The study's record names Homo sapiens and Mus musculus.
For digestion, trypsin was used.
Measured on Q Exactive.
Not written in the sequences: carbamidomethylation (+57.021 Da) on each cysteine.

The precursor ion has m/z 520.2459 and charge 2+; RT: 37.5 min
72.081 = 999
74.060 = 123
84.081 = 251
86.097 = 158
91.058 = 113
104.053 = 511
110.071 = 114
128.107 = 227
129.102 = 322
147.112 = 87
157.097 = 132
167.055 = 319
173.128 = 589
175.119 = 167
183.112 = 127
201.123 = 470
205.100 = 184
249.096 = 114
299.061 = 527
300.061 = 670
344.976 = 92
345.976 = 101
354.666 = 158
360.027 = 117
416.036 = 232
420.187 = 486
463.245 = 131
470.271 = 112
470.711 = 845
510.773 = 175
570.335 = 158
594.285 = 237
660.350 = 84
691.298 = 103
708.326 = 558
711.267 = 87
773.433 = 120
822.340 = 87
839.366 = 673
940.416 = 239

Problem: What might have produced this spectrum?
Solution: VTMNMCRK (prob. 0.99)

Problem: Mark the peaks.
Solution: {"72.081": "Imm-V", "74.060": "Imm-T", "84.081": "Imm-K-NH3", "104.053": "Imm-M", "129.102": "y1-H2O", "147.112": "y1", "173.128": "a2", "183.112": "b2-H2O", "201.123": "b2", "354.666": "y5^2", "420.187": "y6^2", "463.245": "y3", "470.711": "y7^2", "594.285": "y4", "691.298": "y5-NH3", "708.326": "y5", "822.340": "y6-NH3", "839.366": "y6", "940.416": "y7"}

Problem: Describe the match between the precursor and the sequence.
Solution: Expected m/z 520.2459; deviation 0.0 ppm.